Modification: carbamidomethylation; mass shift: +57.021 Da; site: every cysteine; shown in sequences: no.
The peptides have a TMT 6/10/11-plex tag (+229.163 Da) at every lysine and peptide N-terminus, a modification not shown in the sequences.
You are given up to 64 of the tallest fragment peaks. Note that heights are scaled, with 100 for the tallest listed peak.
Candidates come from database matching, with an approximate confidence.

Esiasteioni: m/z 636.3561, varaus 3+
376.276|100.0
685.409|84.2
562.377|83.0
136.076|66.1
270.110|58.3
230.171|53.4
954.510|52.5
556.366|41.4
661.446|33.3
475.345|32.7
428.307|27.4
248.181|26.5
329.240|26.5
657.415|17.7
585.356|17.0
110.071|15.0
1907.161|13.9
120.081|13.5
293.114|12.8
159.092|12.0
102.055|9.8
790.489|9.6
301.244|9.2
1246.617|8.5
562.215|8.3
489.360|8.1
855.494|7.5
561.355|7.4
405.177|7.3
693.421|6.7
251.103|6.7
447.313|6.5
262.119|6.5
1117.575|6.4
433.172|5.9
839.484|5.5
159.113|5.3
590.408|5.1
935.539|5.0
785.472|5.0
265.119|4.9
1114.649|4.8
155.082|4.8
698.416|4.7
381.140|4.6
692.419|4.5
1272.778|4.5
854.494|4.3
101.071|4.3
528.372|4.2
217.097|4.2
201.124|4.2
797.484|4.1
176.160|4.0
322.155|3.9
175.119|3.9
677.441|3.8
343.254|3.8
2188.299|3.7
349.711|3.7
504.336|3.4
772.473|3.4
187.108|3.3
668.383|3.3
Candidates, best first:
#1 VVQEPGDYEVSVK | very high
Elemental formula: C80[13C]8H141N17[15N]2O27; Error: +0.6 ppm; Intensity explained: 77%; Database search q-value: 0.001; From protein: Filamin-A (FLNA, P21333); Protein positions: 2298-2310; Order not fixed by the main ion series: P5-G6
Peak annotations: 101.071 (immonium Q), 102.055 (immonium E), 136.076 (immonium Y), 155.082 (internal PG), 159.113 (internal VS-CO), 187.108 (internal VS), 230.171 (tag ion), 265.119 (internal YE-CO), 270.110 (internal PGD), 293.114 (internal YE), 301.244 (a1), 329.240 (b1), 376.276 (y1), 428.307 (b2), 433.172 (internal PGDY), 475.345 (y2), 528.372 (a3), 556.366 (b3), 562.215 (internal PGDYE), 562.377 (y3), 657.415 (a4), 661.446 (y4), 668.383 (b4-NH3), 685.409 (b4), 772.473 (y5-H2O), 790.489 (y5), 839.484 (b6), 935.539 (y6-H2O), 954.510 (b7), 1117.575 (b8), 1246.617 (b9)

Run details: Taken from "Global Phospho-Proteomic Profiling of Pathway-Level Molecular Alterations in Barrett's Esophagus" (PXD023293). The material is from Homo sapiens. Pilot study mapping proteome and phosphoproteome changes in Barrett's esophagus lesions versus paired adjacent normal squamous tissue and biopsies from non-Barrett's patients. Two cohorts of ten biopsies each (discovery, deeply fractionated; validation, shallow) were TMT-multiplexed, with phosphopeptide enrichment. Enzyme: trypsin. Instrument = Q Exactive HF-X. Charge deconvolution was applied to those fragments whose charge was readable.